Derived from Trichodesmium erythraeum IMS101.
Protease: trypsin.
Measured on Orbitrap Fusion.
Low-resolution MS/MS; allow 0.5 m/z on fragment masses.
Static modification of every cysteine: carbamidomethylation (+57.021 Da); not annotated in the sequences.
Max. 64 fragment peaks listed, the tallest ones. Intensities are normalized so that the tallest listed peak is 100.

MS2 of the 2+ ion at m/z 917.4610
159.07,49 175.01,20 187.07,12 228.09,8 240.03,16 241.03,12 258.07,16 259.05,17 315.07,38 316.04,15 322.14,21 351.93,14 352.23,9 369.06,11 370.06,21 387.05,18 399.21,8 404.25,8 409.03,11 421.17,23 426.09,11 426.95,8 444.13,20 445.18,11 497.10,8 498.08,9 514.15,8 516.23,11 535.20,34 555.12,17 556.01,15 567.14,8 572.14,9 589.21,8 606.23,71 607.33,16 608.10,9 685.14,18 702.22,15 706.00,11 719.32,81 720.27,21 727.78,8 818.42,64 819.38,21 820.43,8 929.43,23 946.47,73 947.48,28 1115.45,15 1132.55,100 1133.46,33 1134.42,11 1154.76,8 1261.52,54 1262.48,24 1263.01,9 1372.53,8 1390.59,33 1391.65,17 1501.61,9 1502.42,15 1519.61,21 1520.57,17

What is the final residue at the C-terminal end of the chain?
R = arginine.

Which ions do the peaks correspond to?
175.01 y1 +R
322.14 y2 +F
421.17 y3 +V
535.20 y4 +N
606.23 y5 +A
719.32 y6 +L
818.42 y7 +V
946.47 y8 +Q
1132.55 y9 +W
567.14 y9 2+
1261.52 y10 +E
1390.59 y11 +E
1519.61 y12 +E
187.07 b2 +SV
315.07 b3 +Q
444.13 b4 +E
702.22 b6 +EE
1115.45 b9 +WQV
404.25 y3-NH3
589.21 y5-NH3
929.43 y8-NH3
1501.61 y12-H2O
426.09 b4-H2O
555.12 b5-H2O
685.14 b6-NH3
607.33 y5 isotope
720.27 y6 isotope
819.38 y7 isotope
947.48 y8 isotope
1133.46 y9 isotope
1262.48 y10 isotope
1391.65 y11 isotope
1520.57 y12 isotope

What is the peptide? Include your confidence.
SVQEEEWQVLANVFR
Assignment confidence: 99%

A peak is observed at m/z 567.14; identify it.
The annotation at m/z 567.14 is y9 2+, which stands for the last 9 residues (WQVLANVFR), charge 2+.

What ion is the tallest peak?
The peak at m/z 1132.55 is the ion y9, which here means the last 9 residues (WQVLANVFR), charge 1+.